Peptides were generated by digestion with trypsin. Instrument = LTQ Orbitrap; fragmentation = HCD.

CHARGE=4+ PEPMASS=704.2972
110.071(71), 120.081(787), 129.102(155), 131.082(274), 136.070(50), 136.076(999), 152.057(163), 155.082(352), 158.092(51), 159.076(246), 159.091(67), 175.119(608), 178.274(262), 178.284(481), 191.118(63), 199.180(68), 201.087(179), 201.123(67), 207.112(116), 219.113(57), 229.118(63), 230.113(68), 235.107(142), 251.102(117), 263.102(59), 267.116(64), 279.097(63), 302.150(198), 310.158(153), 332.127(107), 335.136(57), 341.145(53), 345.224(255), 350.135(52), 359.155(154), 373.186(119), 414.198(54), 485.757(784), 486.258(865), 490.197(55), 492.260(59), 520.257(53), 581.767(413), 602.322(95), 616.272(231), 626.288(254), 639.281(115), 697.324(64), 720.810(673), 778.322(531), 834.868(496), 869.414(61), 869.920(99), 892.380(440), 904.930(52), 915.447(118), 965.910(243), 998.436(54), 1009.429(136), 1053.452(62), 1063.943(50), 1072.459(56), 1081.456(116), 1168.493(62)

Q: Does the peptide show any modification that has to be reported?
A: No reportable modification.

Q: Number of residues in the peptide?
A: A total of 23 residues.

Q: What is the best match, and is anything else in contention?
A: SAAEMYGSSFDLDYDFQRDYYDR 0.99

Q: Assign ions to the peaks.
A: 136.076 [Imm-Y] | 120.081 [Imm-F] | 720.810 [y10++] | 175.119 [y1] | 778.322 [y11++] | 834.868 [y12++] | 892.380 [y13++] | 581.767 [y8++] | 131.082 [a2] | 159.076 [b2] | 965.910 [y14++] | 616.272 [y4] | 201.087 [internal AE] | 359.155 [b4] | 235.107 [internal SF] | 1009.429 [y15++] | 251.102 [internal DY-CO] | 1081.456 [y17++] | 207.112 [internal SF-CO] | 639.281 [y9++] | 332.127 [internal AEM] | 230.113 [b3] | 201.123 [internal DL-CO] | 229.118 [internal DL] | 279.097 [internal DY] | 263.102 [internal FD] | 1072.459 [y17-H2O++] | 490.197 [b5] | 998.436 [y7-NH3] | 341.145 [b4-H2O] | 350.135 [internal SFD] | 158.092 [y1-NH3]

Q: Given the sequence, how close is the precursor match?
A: Against the calculated m/z of 704.2961, the error is +1.6 ppm.

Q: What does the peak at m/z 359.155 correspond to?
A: m/z: 359.155 | Ion: b4 | Description: the first 4 residues (SAAE), charge 1+

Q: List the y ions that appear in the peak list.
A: y1, y4, y8, y9, y10, y11, y12, y13, y14, y15 and y17.

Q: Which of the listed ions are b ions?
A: b2, b3, b4 and b5.